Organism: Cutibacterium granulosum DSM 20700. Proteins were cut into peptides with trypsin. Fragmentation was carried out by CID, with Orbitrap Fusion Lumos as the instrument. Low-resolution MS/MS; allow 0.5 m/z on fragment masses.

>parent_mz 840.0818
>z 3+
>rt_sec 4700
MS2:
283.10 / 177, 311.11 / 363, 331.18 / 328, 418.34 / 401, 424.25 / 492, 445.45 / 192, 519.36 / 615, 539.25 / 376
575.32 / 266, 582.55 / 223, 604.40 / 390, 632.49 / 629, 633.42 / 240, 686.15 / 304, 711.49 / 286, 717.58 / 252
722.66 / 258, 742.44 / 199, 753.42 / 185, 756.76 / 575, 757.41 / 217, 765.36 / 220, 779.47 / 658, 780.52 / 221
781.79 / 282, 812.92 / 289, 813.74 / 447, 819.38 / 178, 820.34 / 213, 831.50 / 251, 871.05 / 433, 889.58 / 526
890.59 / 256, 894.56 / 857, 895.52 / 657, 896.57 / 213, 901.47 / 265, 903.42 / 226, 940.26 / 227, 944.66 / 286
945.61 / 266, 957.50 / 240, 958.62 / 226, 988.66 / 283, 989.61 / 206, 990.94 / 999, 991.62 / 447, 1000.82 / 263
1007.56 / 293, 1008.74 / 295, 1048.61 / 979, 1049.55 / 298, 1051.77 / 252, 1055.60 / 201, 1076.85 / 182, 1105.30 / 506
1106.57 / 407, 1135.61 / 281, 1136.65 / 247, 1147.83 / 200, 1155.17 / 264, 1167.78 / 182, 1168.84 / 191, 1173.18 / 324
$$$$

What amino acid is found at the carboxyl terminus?
Arginine, written R.

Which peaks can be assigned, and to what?
331.18 is y3; 418.34 is y4; 519.36 is y5; 632.49 is y6; 779.47 is y7; 894.56 is y8; 1007.56 is y9; 990.94 is y18²⁺; 311.11 is b2; 424.25 is b3; 539.25 is b4; 901.47 is b7; 1055.60 is b9; 756.76 is b13²⁺; 812.92 is b14²⁺; 1000.82 is b17²⁺; 991.62 is b17-H2O²⁺; 283.10 is a2; 633.42 is y6+i; 780.52 is y7+i

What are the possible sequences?
1. M[Oxidation]YLDPQHPGVEDLLDFITSGVR - 99%

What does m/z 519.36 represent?
The signal at m/z 519.36 is annotated y5: the last 5 residues (TSGVR), charge 1+.

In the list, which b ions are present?
b2, b3, b4, b7, b9, b13, b14 and b17.